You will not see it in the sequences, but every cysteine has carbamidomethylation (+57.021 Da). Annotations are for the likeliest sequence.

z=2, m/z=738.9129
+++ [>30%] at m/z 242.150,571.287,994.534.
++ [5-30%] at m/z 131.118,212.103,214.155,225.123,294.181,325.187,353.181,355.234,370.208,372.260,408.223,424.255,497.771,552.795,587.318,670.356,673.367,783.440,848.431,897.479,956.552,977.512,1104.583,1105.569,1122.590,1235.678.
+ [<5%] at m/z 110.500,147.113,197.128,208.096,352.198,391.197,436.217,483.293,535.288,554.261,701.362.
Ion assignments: y1+ 147.11, y2+ 294.18, y3+ 408.22, y4+ 571.29, y5+ 670.36, y6+ 783.44, y7+ 897.48, y8+ 994.53, y8++ 497.77, y9+ 1122.59, y10+ 1235.68, b2+ 242.15, b3+ 355.23, b4+ 483.29, y3-NH3+ 391.20, y4-NH3+ 554.26, y8-NH3+ 977.51, y9-NH3+ 1105.57, b2-NH3+ 225.12, a2+ 214.16, int(PN) 212.10, int(PNI) 325.19, int(QLQ) 370.21, int(PNIV) 424.26, int(PNIVY) 587.32, int(PNIVYN) 701.36
Rank 1: IQLQPNIVYNFK - very strong
Elemental formula: C70H109N17O18; Bonds covered: 10 of 11; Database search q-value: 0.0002; From protein: Fibronectin type III domain protein (PBR_2610, D8DYW5); Location: 726-737; Organism: Segatella baroniae; Order not fixed by the main ion series: I1-Q2

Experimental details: The biological source of the sample is Segatella baroniae B14. Experimental condition: strain: B14; material: cells; medium: M2-B. Peptides were generated by digestion with trypsin. Instrument = Q Exactive HF; fragmentation = HCD.